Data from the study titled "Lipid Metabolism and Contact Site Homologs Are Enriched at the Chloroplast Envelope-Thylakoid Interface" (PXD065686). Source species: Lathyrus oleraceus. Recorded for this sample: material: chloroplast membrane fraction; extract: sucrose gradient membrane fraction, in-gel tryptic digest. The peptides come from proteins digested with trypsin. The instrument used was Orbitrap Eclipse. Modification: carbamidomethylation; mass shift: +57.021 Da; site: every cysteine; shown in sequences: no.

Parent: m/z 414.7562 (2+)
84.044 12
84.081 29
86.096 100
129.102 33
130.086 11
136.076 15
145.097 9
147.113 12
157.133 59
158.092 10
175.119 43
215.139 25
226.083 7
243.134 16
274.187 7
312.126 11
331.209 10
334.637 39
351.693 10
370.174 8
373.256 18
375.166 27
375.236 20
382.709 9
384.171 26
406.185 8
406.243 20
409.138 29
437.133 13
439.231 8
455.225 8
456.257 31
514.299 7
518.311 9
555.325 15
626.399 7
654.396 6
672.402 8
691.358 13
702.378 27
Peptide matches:
#1 RALDVVR, 99%
Elemental formula: C35H65N13O10; Error: +0.1 ppm; Intensity explained: 35%; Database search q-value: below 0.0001; Species: Pisum sativum; Neutral mass: 827.498 Da; Stretches of unproven order: A2-D4
Assigned peaks:
| m/z | ion |
|---|---|
| 86.10 | immonium L/I |
| 158.09 | y1-NH3+ |
| 175.12 | y1+ |
| 274.19 | y2+ |
| 373.26 | y3+ |
| 406.24 | p-NH3++ |
| 439.23 | b4-NH3+ |
| 456.26 | b4+ |
| 555.33 | b5+ |
| 626.40 | a6+ |
| 654.40 | b6+ |
| 672.40 | y6+ |